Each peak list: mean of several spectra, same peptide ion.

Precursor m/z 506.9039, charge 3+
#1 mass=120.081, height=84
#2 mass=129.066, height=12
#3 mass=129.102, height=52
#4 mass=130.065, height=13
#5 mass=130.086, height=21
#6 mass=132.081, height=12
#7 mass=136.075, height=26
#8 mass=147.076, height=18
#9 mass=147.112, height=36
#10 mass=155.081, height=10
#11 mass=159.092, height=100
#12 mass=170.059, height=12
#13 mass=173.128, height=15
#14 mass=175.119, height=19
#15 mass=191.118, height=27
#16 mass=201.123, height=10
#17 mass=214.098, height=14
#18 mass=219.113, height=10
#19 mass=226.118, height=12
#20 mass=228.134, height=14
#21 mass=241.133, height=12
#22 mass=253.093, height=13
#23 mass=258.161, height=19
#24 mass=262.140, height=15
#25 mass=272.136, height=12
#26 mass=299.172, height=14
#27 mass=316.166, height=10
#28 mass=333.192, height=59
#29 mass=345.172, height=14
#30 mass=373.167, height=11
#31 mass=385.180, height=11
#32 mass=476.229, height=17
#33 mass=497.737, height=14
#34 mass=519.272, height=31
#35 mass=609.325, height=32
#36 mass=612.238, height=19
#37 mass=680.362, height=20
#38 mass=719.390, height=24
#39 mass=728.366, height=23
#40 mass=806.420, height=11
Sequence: SSDHGQTSSLWWK
Confidence: very strong
PTMs: none; Molecular formula: C67H95N19O22; Monoisotopic mass: 1517.6899 Da; Share of listed intensity explained: 42%; Protein's organism: Homo sapiens; Stretches of unproven order: S1-Q6, S9-L10
Fragment assignments: 147.112 [y1 +K]; 333.192 [y2 +W]; 519.272 [y3 +W]; 719.390 [y5 +SL]; 806.420 [y6 +S]; 612.238 [b6]; 129.102 [y1-H2O]; 130.086 [y1-NH3]; 316.166 [y2-NH3]; 147.076 [a2]; 159.092 [imm. W]

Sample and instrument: Sample: Homo sapiens. Fragmentation: HCD.